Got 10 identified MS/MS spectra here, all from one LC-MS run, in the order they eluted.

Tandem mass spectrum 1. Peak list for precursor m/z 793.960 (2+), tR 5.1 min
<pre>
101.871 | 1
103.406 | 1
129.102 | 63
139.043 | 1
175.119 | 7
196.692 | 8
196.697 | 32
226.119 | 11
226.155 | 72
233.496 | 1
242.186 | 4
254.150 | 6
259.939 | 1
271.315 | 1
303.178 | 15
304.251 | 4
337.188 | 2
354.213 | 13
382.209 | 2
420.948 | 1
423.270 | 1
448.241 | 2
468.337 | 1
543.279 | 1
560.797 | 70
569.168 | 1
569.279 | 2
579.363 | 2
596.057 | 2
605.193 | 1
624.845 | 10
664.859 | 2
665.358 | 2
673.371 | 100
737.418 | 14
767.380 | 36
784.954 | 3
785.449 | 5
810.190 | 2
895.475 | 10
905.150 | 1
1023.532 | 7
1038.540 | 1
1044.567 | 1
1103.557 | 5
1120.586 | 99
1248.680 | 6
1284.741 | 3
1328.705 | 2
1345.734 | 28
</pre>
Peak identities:
y1	175.119
internal PQ	226.119
internal KP	226.155
b2	242.186
y2	303.178
internal KPQ	354.213
y7++	448.241
y9++	560.797
y4	569.279
internal PKPQK	579.363
y10++	624.845
y11-NH3++	664.859
y11-NH3++ 13C	665.358
y11++	673.371
y12++	737.418
y6	767.380
parent-H2O++	784.954
parent-NH3++	785.449
y7	895.475
y8	1023.532
y9-NH3	1103.557
y9	1120.586
y10	1248.680
b11	1284.741
y11-NH3	1328.705
y11	1345.734
Suggested sequence: IKPKPQKPTHEQR
How sure: confident, 99%
Formula: C70H119N23O19 | Calculated monoisotopic mass: 1585.9053 Da | Explained intensity: 79% | Backbone bonds with an ion: 10 of 12 | Protein's organism: Homo sapiens

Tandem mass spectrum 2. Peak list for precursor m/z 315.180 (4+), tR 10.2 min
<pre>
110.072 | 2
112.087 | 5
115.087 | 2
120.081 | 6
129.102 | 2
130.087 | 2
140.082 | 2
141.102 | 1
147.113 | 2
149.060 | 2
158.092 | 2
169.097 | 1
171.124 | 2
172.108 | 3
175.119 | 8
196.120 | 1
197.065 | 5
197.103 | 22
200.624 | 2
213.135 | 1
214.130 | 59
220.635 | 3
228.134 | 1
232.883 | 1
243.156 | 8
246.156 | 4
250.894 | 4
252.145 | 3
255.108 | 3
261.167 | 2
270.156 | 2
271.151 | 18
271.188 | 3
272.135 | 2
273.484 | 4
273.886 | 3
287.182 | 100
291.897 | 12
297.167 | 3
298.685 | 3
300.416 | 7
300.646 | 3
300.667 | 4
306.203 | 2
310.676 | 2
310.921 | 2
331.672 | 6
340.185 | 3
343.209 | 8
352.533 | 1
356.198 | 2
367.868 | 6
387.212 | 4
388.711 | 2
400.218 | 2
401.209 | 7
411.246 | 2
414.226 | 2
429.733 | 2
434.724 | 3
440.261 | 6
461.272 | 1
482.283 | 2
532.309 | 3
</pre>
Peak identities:
imm(R-NH3)	112.087
imm(F)	120.081
y1-NH3	158.092
y3++	172.108
y1	175.119
b3++	200.624
y4++	220.635
y2	246.156
b6+++	273.484
y5++	298.685
parent-H2O++++	310.676
parent-NH3++++	310.921
b5++	331.672
y3	343.209
y6++	356.198
y9+++	367.868
b6-NH3++	401.209
y7++	429.733
y4	440.261
Suggested sequence: RSRFDRPPAR
How sure: confident, 99%
Formula: C53H88N22O14 | Calculated monoisotopic mass: 1256.6850 Da | Explained intensity: 20% | Backbone bonds with an ion: 8 of 9 | Protein's organism: Homo sapiens

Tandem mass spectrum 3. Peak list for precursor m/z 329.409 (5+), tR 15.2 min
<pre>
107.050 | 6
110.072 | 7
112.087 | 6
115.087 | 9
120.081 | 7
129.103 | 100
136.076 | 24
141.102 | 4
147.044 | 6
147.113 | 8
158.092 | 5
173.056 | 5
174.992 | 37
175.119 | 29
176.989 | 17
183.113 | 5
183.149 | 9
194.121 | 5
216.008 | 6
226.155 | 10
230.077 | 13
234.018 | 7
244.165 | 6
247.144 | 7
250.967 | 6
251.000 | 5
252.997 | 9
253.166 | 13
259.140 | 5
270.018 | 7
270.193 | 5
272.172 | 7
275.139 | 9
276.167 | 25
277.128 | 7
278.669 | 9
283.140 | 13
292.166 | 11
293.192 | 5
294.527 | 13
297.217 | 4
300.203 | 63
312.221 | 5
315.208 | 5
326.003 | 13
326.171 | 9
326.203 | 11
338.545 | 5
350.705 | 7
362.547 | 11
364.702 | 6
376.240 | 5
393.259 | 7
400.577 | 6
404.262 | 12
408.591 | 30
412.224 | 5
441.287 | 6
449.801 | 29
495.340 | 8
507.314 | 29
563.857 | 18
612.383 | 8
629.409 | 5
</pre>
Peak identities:
imm(R-NH3)	112.087
imm(Y)	136.076
y1-NH3	158.092
y1	175.119
y3-NH3++	194.121
internal KP	226.155
y2-NH3	259.140
internal LR	270.193
b2-NH3	275.139
y2	276.167
b2	292.166
y7+++	300.203
y5++	315.208
parent-NH3^5	326.003
internal PLD	326.171
parent-NH3^5 13C	326.203
y8+++	338.545
b6-NH3++	364.702
y9+++	376.240
y6++	393.259
y3	404.262
y10+++	408.591
y7-NH3++	441.287
y7++	449.801
internal LRPK	495.340
y8++	507.314
y9++	563.857
y10++	612.383
y5	629.409
Suggested sequence: KYKPLDLRPKKTR
How sure: confident, 99%
Formula: C75H131N23O18 | Calculated monoisotopic mass: 1642.0042 Da | Explained intensity: 51% | Backbone bonds with an ion: 10 of 12 | Protein's organism: Homo sapiens

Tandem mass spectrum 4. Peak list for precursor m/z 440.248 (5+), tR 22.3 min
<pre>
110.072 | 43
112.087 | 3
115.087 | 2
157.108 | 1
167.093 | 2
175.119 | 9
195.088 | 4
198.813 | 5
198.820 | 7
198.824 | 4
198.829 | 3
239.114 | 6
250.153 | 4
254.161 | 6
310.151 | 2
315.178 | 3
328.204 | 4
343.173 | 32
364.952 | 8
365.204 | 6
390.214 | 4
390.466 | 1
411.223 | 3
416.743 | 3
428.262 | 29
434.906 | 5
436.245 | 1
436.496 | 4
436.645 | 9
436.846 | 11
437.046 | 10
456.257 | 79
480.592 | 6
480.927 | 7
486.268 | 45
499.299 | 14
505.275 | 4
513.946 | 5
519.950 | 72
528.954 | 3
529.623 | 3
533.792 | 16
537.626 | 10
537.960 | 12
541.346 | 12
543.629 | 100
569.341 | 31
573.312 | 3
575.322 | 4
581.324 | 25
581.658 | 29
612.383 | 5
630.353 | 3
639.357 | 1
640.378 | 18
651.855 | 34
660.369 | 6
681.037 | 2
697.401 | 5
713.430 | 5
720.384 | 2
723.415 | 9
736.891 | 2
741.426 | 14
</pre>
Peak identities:
imm(H)	110.072
imm(R-NH3)	112.087
y1-H2O	157.108
y1	175.119
internal TH	239.114
y5++	250.153
internal PR	254.161
internal ATH	310.151
a3	315.178
y6++	328.204
b3	343.173
a4	428.262
parent-H2O^5	436.645
parent-NH3^5	436.846
parent-NH3^5 13C	437.046
b4	456.257
y13+++	486.268
y5	499.299
y14+++	519.950
y10++	533.792
a5	541.346
y15+++	543.629
b5	569.341
y16+++	581.324
y16+++ 13C	581.658
a6	612.383
b6	640.378
y12-NH3++	651.855
y12++	660.369
y19+++	681.037
a7	713.430
y13-NH3++	720.384
b7-H2O	723.415
b7	741.426
Suggested sequence: REGLLATHPRPGQERPGVAR
How sure: confident, 99%
Formula: C93H157N35O27 | Calculated monoisotopic mass: 2196.1988 Da | Explained intensity: 84% | Backbone bonds with an ion: 11 of 19 | Protein's organism: Homo sapiens

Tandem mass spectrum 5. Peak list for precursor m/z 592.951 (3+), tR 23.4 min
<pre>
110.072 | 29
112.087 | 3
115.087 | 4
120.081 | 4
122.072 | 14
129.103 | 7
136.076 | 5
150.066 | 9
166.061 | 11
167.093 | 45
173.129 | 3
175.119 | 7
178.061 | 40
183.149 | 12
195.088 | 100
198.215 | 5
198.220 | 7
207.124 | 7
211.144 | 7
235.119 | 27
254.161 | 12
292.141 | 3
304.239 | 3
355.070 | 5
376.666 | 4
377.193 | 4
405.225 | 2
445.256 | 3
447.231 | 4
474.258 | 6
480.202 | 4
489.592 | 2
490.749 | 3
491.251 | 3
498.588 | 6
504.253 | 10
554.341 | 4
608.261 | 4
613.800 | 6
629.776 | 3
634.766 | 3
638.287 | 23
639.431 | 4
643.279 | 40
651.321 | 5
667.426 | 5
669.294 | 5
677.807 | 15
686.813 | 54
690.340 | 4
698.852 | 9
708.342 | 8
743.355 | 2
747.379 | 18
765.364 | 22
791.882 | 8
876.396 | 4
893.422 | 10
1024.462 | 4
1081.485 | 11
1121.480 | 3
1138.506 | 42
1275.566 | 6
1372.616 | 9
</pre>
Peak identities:
imm(H)	110.072
imm(R-NH3)	112.087
imm(F)	120.081
a2	167.093
y1	175.119
internal PI-CO	183.149
b2	195.088
internal HP-CO	207.124
internal PI	211.144
internal HP	235.119
b3	292.141
b8++	377.193
b4	405.225
internal HPIP	445.256
y4	447.231
internal PHGGM	480.202
y5	504.253
internal PHGGMQ	608.261
y13-NH3++	629.776
y13++	638.287
y6	651.321
y14-H2O++	677.807
y14++	686.813
y7	708.342
y15++	743.355
y8	765.364
y16++	791.882
y9-NH3	876.396
y9	893.422
y10	1024.462
y11	1081.485
y12-NH3	1121.480
y12	1138.506
y13	1275.566
y14	1372.616
Suggested sequence: GHPIPHGGMQGGFGGQSR
How sure: confident, 99%
Formula: C75H113N27O22S | Calculated monoisotopic mass: 1775.8274 Da | Explained intensity: 67% | Backbone bonds with an ion: 14 of 17 | Protein's organism: Homo sapiens

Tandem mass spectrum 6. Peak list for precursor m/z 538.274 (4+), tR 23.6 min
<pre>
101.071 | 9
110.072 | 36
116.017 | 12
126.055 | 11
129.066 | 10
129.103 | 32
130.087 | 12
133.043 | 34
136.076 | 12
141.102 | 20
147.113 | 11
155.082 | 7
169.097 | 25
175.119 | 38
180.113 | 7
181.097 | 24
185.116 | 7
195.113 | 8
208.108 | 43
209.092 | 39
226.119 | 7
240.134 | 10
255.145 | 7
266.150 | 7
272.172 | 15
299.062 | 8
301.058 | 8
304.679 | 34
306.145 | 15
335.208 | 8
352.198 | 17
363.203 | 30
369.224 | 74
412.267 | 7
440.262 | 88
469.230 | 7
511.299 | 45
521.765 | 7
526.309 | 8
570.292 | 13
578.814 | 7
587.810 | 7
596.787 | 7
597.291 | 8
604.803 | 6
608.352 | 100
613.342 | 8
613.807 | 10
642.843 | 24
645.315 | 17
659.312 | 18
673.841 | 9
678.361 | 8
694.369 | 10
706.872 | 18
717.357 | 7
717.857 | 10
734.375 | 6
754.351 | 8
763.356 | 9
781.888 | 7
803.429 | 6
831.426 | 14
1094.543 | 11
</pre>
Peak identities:
a1	101.071
imm(H)	110.072
internal AG	129.066
imm(C(cam))	133.043
internal PA-CO	141.102
internal PA	169.097
y1	175.119
y3++	185.116
internal PP	195.113
b2-H2O	208.108
b2-NH3	209.092
b2	226.119
internal PAA	240.134
y2-NH3	255.145
internal PPA	266.150
y2	272.172
y6++	304.679
b3-NH3	306.145
y3-NH3	352.198
internal PPPA	363.203
y3	369.224
y4	440.262
internal PPHH	469.230
y5	511.299
internal PHHPAG	597.291
y6	608.352
parent+++	717.357
b15-NH3++	763.356
y15++	781.888
y11	1094.543
Suggested sequence: QPPPPAPPHHPAGTC(+57.02)PAAPPR
How sure: probable, 90%
Formula: C96H144N30O25S | Calculated monoisotopic mass: 2149.0640 Da | Explained intensity: 67% | Backbone bonds with an ion: 9 of 20 | Protein's organism: Homo sapiens

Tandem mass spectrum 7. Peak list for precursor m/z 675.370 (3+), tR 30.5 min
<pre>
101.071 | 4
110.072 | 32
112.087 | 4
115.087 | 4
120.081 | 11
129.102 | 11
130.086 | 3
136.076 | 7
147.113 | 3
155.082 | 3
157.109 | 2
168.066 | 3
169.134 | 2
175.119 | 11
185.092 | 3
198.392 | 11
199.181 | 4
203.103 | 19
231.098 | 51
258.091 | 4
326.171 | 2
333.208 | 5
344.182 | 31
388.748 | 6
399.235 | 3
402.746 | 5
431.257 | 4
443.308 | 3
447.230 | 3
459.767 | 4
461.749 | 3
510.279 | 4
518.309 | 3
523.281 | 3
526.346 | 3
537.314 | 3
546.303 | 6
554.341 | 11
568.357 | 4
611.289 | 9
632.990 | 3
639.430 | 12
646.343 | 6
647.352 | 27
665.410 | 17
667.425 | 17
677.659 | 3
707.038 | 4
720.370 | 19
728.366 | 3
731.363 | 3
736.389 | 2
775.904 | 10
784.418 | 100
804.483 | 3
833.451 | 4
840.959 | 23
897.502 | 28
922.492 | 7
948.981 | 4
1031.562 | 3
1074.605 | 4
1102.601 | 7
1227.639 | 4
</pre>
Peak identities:
imm(H)	110.072
imm(R-NH3)	112.087
y1-H2O	129.102
y1-NH3	130.086
y1	147.113
internal PS	185.092
a2	203.103
b2	231.098
internal PC(+57.02)	258.091
b3-H2O	326.171
y6++	333.208
b3	344.182
y8++	461.749
y5	568.357
internal PSRPHA	646.343
y6	665.410
y14-NH3++	775.904
y14++	784.418
y15++	840.959
y16++	897.502
y8	922.492
b9	1031.562
a10	1074.605
b10	1102.601
y11	1227.639
Suggested sequence: TELLPSRPHAPC(+57.02)PPAPRK
How sure: confident, 99%
Formula: C89H146N28O24S | Calculated monoisotopic mass: 2023.0785 Da | Explained intensity: 62% | Backbone bonds with an ion: 9 of 17 | Protein's organism: Homo sapiens

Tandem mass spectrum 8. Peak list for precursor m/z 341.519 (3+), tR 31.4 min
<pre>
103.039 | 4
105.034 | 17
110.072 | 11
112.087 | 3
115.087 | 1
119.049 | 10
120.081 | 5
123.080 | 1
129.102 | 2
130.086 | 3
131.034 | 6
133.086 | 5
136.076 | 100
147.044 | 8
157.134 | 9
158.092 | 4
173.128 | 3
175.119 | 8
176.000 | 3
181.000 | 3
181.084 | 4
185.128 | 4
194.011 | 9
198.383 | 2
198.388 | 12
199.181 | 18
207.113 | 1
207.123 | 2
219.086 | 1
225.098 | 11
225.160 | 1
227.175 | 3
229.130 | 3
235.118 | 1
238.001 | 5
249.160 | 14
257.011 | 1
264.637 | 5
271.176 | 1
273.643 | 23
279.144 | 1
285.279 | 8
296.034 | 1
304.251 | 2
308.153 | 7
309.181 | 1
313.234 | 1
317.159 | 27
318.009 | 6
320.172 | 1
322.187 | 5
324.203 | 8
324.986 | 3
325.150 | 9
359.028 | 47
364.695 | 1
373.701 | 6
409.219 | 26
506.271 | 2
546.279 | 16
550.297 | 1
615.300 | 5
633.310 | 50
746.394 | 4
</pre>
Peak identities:
imm(H)	110.072
imm(R-NH3)	112.087
imm(F)	120.081
imm(Y)	136.076
y1-NH3	158.092
y1	175.119
internal LI-CO	199.181
internal SH	225.098
internal LI	227.175
a2	249.160
y4-H2O++	264.637
y4++	273.643
y5-H2O++	308.153
y5++	317.159
y2	322.187
y6-H2O++	364.695
y6++	373.701
y3	409.219
y4	546.279
y5-H2O	615.300
y5	633.310
y6	746.394
Suggested sequence: YLISHSFR
How sure: confident, 99%
Formula: C48H71N13O12 | Calculated monoisotopic mass: 1021.5345 Da | Explained intensity: 62% | Backbone bonds with an ion: 6 of 7 | Protein's organism: Homo sapiens

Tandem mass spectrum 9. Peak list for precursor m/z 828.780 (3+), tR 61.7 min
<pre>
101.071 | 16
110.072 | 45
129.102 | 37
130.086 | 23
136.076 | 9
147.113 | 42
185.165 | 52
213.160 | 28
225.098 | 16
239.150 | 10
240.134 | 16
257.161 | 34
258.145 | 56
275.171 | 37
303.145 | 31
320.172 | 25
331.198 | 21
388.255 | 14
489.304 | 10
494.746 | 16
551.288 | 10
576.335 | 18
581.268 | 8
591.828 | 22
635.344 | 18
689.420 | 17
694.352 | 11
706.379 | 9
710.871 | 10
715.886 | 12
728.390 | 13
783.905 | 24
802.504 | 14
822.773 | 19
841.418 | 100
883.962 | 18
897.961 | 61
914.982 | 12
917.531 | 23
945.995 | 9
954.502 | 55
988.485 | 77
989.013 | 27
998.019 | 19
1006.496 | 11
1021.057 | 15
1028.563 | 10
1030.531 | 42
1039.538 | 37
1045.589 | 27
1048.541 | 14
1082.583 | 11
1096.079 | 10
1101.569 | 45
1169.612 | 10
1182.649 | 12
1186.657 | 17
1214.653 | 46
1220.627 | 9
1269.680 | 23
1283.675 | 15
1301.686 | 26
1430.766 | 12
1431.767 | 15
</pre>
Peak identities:
imm(Q)	101.071
imm(H)	110.072
y1-H2O	129.102
y1-NH3	130.086
imm(Y)	136.076
y1	147.113
internal SH	225.098
y2-H2O	257.161
y2-NH3	258.145
y2	275.171
b2-NH3	303.145
b2	320.172
y3	388.255
y4	489.304
b8++	494.746
b9++	551.288
y5	576.335
y10++	591.828
y11++	635.344
y6	689.420
b12-H2O++	710.871
b13++	783.905
y7	802.504
parent-NH3+++	822.773
b14++	841.418
b15++	897.961
y8	917.531
b16-NH3++	945.995
b16++	954.502
b8	988.485
b17-H2O++	989.013
b17++	998.019
y9-NH3	1028.563
b18-H2O++	1039.538
y9	1045.589
b18++	1048.541
y19++	1082.583
b19-H2O++	1096.079
b9	1101.569
y10	1182.649
a10	1186.657
b10	1214.653
y11	1269.680
b11-H2O	1283.675
b11	1301.686
Suggested sequence: YRPQTLNDLISHQDILSTIQK selected as M+1
How sure: probable, 90%
Formula: C109H179N31O35 | Calculated monoisotopic mass: 2482.3180 Da | Explained intensity: 79% | Backbone bonds with an ion: 14 of 20 | Protein's organism: Homo sapiens

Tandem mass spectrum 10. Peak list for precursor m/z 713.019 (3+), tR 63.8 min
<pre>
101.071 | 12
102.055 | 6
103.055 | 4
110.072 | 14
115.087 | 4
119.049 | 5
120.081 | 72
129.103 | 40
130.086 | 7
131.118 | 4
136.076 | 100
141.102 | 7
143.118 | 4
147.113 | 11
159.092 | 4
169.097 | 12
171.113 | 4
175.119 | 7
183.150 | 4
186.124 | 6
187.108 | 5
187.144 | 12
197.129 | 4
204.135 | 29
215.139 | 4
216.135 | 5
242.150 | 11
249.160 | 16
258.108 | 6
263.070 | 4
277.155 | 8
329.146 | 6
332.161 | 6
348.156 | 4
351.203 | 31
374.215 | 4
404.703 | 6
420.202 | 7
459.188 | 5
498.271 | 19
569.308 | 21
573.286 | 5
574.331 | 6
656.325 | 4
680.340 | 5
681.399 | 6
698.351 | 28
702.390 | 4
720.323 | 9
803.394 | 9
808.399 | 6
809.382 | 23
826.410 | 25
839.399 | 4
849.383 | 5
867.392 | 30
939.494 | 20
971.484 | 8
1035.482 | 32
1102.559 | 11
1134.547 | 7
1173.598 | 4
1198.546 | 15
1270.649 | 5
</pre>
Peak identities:
imm(Q)	101.071
imm(E)	102.055
imm(F)	120.081
y1-H2O	129.103
y1-NH3	130.086
imm(Y)	136.076
internal PA-CO	141.102
y1	147.113
internal PA	169.097
y2-H2O	186.124
y2-NH3	187.108
y2	204.135
b2	216.135
internal LQ	242.150
internal YL-CO	249.160
internal QE	258.108
internal DM(+15.99)	263.070
internal YL	277.155
internal QEA	329.146
internal PAY	332.161
internal EAF	348.156
y3	351.203
y7-H2O++	404.703
y4	498.271
y5	569.308
b5	573.286
b11++	656.325
y6-H2O	680.340
y6	698.351
b6	720.323
b7-CH4SO	803.394
y7-H2O	808.399
y7-NH3	809.382
y7	826.410
a7	839.399
b7-H2O	849.383
b7	867.392
y8	939.494
b9-CH4SO	971.484
b9	1035.482
y9	1102.559
b10-CH4SO	1134.547
y10	1173.598
b10	1198.546
y11	1270.649
Suggested sequence: SKLEDM(+15.99)FPAYLQEAFFGK
How sure: confident, 99%
Formula: C100H145N21O29S | Calculated monoisotopic mass: 2136.0238 Da | Explained intensity: 87% | Backbone bonds with an ion: 14 of 17 | Protein's organism: Homo sapiens

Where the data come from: Source species: Homo sapiens. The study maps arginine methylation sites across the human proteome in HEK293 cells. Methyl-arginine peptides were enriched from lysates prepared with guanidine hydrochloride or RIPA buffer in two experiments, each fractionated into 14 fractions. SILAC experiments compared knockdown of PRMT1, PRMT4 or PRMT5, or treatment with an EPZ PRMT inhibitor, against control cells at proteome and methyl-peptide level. The sample: strain: HEK293; material: cells; fraction: 03. Proteins were proteolysed with trypsin. Which fragmentation method? HCD.